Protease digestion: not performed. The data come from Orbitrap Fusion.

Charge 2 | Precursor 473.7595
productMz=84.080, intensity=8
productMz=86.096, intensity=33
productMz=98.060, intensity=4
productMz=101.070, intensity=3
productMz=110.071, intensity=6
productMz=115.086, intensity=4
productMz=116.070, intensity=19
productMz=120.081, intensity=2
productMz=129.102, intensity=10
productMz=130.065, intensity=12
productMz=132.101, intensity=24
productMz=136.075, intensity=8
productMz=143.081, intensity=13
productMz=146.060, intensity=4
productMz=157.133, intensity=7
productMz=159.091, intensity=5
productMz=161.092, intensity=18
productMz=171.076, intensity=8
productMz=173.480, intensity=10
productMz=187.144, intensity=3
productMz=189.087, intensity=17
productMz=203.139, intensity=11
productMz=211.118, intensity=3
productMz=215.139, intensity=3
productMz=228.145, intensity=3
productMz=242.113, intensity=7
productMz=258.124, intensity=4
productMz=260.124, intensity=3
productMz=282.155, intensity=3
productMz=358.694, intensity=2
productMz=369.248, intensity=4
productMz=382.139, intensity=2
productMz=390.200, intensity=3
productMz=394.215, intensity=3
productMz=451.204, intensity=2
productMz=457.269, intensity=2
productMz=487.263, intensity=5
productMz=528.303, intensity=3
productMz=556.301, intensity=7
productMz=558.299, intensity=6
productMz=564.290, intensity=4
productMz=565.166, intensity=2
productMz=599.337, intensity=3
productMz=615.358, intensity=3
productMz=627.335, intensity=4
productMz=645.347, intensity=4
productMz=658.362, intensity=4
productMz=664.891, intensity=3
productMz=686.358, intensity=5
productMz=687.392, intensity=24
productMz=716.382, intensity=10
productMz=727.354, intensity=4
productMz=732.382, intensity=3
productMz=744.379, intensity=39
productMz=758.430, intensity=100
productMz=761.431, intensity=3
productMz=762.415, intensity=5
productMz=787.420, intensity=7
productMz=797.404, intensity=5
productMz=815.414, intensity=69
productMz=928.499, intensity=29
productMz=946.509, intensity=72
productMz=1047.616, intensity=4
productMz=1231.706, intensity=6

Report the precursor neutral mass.
From (m/z − 1.00728) × 2 we get 945.504 Da.

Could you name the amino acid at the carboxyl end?
It is leucine or isoleucine (L/I).

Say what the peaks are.
132.101 = y1, 203.139 = y2, 687.392 = y6, 758.430 = y7, 189.087 = b2, 260.124 = b3, 487.263 = b5, 558.299 = b6, 744.379 = b7, 815.414 = b8, 171.076 = b2-H2O, 242.113 = b3-H2O, 727.354 = b7-NH3, 797.404 = b8-H2O, 161.092 = a2, 716.382 = a7, 787.420 = a8, 946.509 = prec, 115.086 = int AA-CO, 143.081 = int AA, 228.145 = int AR, 258.124 = int AW, 86.096 = immonium L/I, 159.091 = immonium W

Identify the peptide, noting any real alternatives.
STAARAWAL [0.99]

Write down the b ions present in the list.
b2, b3, b5, b6, b7 and b8.

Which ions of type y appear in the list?
y1, y2, y6 and y7.